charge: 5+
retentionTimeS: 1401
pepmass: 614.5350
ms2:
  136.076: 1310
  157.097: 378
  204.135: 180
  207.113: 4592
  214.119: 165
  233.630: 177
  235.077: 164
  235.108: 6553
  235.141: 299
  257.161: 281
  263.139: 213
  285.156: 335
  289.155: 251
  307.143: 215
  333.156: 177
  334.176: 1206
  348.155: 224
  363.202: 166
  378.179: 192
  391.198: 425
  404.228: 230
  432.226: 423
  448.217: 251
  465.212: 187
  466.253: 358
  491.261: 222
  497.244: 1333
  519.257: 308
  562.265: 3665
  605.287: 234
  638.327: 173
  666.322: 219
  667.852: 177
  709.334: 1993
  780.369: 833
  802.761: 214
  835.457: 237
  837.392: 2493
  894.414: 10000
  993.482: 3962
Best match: HIKNAVLLREETQTTYLDHGLAVPHGR, probability 60%
Precursor neutral mass: 3067.639 Da
Explained peaks: 136.076 [immonium Y] | 466.253 [y4] | 835.457 [b22+++] | 802.761 [y21+++] | 667.852 [y12++] | 233.630 [y4++]
Probable second peptide in the scan: AYVGGAFPSACGK, charge 2, m/z 614.30; its peaks: 204.135 [y2] | 235.108 [b2] | 307.143 [y3] | 334.176 [b3] | 378.179 [y4] | 391.198 [b4] | 448.217 [b5] | 465.212 [y5] | 519.257 [b6] | 562.265 [y6] | 666.322 [b7] | 709.334 [y7] | 780.369 [y8] | 837.392 [y9] | 894.414 [y10] | 993.482 [y11]

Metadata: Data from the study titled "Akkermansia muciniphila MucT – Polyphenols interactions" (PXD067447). This sample is of Akkermansia muciniphila ATCC BAA-835 origin. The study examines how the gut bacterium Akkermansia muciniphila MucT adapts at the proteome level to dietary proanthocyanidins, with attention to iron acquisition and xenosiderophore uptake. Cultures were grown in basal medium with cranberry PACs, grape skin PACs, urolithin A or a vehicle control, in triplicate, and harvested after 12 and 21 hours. The digesting enzyme was trypsin. Mass spectrometer Orbitrap Exploris 480, fragmentation HCD.